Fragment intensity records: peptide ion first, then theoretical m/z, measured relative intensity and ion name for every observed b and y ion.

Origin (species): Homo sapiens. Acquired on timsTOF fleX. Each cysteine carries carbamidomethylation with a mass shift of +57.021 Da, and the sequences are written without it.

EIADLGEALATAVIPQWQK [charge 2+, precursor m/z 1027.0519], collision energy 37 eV
429.20 20 b4
461.25 37 y3
542.28 63 b5
686.36 100 y5
728.35 31 b7
799.38 39 b8
799.45 52 y6
898.51 37 y7
912.47 51 b9
969.55 16 y8
983.50 66 b10
1070.60 12 y9
1084.55 37 b11
1141.64 43 y10
1254.66 28 b13
1254.72 29 y11
1367.74 8 b14

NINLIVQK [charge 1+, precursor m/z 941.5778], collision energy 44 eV
342.18 77 b3
374.24 65 y3
455.26 44 b4
487.32 90 y4
568.35 59 b5
667.41 51 b6
714.45 66 y6
795.47 64 b7
827.53 100 y7

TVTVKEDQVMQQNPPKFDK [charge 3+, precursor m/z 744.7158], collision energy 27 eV
401.24 61 b4
500.77 60 b9^2
566.29 50 b10^2
616.81 61 y10^2
630.32 69 b11^2
634.36 54 y5
666.34 73 y11^2
731.41 100 y6
751.37 50 b13^2
773.40 43 b7
787.89 76 y13^2
845.45 88 y7
901.46 72 b8
916.45 48 y15^2
965.99 44 y16^2
973.51 43 y8
986.00 51 b17^2
1000.53 34 b9
1016.51 37 y17^2
1043.52 51 b18^2
1101.57 39 y9
1131.57 54 b10
1232.61 8 y10
1259.63 47 b11

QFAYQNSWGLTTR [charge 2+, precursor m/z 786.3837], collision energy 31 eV
276.13 35 b2
276.17 46 y2
347.17 36 b3
377.21 79 y3
490.30 31 y4
510.23 29 b4
547.32 100 y5
638.29 43 b5
733.40 34 y6
752.34 19 b6
820.43 31 y7
839.37 14 b7
934.47 54 y8
1025.45 23 b8
1062.53 90 y9
1082.47 32 b9
1195.55 35 b10
1225.60 43 y10
1296.60 24 b11
1296.63 32 y11

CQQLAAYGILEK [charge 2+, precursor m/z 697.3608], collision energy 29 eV
289.10 58 b2
389.24 65 y3
417.16 37 b3
502.32 43 y4
530.24 94 b4
559.34 62 y5
601.28 50 b5
672.31 65 b6
722.41 12 y6
793.45 44 y7
835.38 88 b7
864.48 100 y8
892.40 43 b8
977.57 75 y9
1005.48 52 b9
1105.63 72 y10
1118.57 30 b10

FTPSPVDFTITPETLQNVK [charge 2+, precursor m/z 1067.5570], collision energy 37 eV
629.33 24 b6
744.36 56 b7
891.42 10 b8
928.51 100 y8
992.47 36 b9
1029.56 8 y9
1142.64 55 y10
1206.60 51 b11
1390.76 29 y12
1646.83 55 b15